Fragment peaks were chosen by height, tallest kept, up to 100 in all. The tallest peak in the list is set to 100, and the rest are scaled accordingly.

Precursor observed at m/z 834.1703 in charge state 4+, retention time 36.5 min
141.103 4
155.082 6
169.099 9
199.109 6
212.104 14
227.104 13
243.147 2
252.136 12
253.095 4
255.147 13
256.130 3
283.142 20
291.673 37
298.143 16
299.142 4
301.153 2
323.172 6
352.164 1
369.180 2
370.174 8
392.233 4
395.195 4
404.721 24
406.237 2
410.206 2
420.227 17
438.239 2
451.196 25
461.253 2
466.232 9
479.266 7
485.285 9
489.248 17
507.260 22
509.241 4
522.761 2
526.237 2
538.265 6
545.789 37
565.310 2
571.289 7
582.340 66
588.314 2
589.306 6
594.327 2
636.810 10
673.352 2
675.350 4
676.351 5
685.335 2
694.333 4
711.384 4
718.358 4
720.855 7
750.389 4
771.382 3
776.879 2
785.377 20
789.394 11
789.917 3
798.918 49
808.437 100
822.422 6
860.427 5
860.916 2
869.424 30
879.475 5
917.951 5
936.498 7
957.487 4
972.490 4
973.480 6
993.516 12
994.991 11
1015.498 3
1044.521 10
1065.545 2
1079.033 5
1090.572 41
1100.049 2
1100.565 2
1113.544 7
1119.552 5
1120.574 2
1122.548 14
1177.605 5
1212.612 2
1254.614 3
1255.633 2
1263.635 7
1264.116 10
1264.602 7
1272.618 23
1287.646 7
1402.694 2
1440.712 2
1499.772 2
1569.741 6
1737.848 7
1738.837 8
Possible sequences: {"PTHDPKPAEAPMPAEPAPPGPASPGGAPEPPAAAR": "99%"}
Calculated mass: 3332.6248 Da
Bonds covered: 22 of 34
Taxon: Homo sapiens
Order not fixed by the main ion series: P1-T2, H3-D4, P5-K6, P7-E9, P16-A17, P19-G20, P21-A22, P31-R35
Peak assignments: 141.103 internal PA-CO, 155.082 internal PG, 169.099 internal PA, 199.109 b2, 212.104 internal PGG, 227.104 internal EP, 243.147 y5++, 252.136 internal PPG, 253.095 internal HD, 256.130 internal PAS, 283.142 internal PGGA, 291.673 y6++, 298.143 internal PAE, 323.172 internal APPG, 369.180 internal PAEA, 395.195 internal PAEP, 404.721 y8++, 410.206 internal PGPAS, 420.227 internal PAPPG, 438.239 internal DPKP, 451.196 b4, 466.232 internal PAEAP, 485.285 y5, 507.260 internal PPGPAS, 509.241 internal PGGAPE, 522.761 b10++, 526.237 internal PMPAE, 545.789 y12++, 565.310 y6-NH3, 571.289 b11++, 582.340 y6, 589.306 y13++, 594.327 internal PKPAEA, 636.810 b12++, 673.352 y15++, 676.351 b6, 685.335 b13++, 711.384 y7, 720.855 b14++, 750.389 y17++, 785.377 b15++, 789.917 y18-H2O++, 798.918 y18++, 808.437 y8, 860.916 b17-NH3++, 869.424 b17++, 879.475 y9, 917.951 b18++, 936.498 y10, 973.480 b9, 993.516 y11, 994.991 b20++, 1044.521 b10, 1079.033 b22++, 1090.572 y12, 1113.544 b23-H2O++, 1122.548 b23++, 1177.605 y13, 1254.614 b12-H2O, 1272.618 b12, 1440.712 b14, 1499.772 y17, 1569.741 b15, 1737.848 b17, 1738.837 b17 M+1

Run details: The analysed material came from Homo sapiens. Fragmentation was done with HCD.